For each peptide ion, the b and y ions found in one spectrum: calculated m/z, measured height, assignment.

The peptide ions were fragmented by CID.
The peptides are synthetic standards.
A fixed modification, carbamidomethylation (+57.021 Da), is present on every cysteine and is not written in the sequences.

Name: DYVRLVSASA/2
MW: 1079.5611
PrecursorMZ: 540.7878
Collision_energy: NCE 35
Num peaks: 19
177.087 16 y2
248.124 4 y3
279.098 6 b2
335.156 31 y4
378.166 3 b3
401.743 2 y8++
417.229 2 b7++
434.225 5 y5
452.748 9 b8++
483.274 7 y9++
496.264 80 b9++
534.267 4 b4
647.351 5 b5
703.410 12 y7
746.420 100 b6
802.478 9 y8
833.452 15 b7
904.489 40 b8
991.521 2 b9

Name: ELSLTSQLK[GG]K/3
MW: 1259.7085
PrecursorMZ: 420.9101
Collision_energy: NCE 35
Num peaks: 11
147.113 2 y1
195.129 2 y2++
243.134 1 b2
251.671 2 y3++
315.700 4 y4++
359.216 34 y5++
389.251 2 y2
409.740 100 y6++
466.282 8 y7++
502.335 3 y3
509.798 33 y8++

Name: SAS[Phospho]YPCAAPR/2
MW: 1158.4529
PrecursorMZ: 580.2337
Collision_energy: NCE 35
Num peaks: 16
175.119 3 y1
272.172 19 y2
326.075 3 b3
336.168 11 y6++
343.209 19 y3
414.246 7 y4
417.700 3 y7++
489.138 5 b4
501.199 7 y8++
536.718 2 y9++
574.277 3 y5
671.329 100 y6
746.221 2 b6
834.393 11 y7
888.296 1 b8
1001.391 5 y8

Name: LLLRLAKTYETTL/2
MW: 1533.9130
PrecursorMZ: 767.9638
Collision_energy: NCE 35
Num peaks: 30
227.175 1 b2
233.150 2 y2
334.197 4 y3
340.259 2 b3
404.792 2 b7++
455.316 2 b8++
463.240 3 y4
496.361 18 b4
520.287 1 y9++
536.847 2 b9++
598.338 4 y10++
601.369 16 b10++
609.445 19 b5
626.303 10 y5
651.893 34 b11++
654.880 13 y11++
680.482 100 b6
702.417 55 b12++
711.422 35 y12++
727.351 12 y6
808.577 72 b7
855.446 15 y7
909.624 24 b8
926.483 9 y8
1039.567 6 y9
1072.688 26 b9
1195.668 2 y10
1201.730 25 b10
1302.778 4 b11
1308.752 4 y11

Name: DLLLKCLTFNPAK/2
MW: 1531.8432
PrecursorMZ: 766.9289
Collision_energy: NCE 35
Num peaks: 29
218.150 2 y2
229.118 14 b2
315.203 93 y3
339.184 1 y6++
342.202 51 b3
372.210 2 b6++
455.286 20 b4
475.742 1 y8++
539.789 18 y9++
552.810 1 b9++
576.314 2 y5
583.381 3 b5
596.331 76 y10++
609.831 2 b10++
652.873 100 y11++
658.358 4 b11++
677.362 12 y6
693.876 5 b12++
709.415 84 y12++
743.412 8 b6
950.476 3 y8
957.544 2 b8
1078.571 93 y9
1104.612 2 b9
1191.655 41 y10
1218.655 81 b10
1304.740 7 y11
1315.708 3 b11
1386.745 15 b12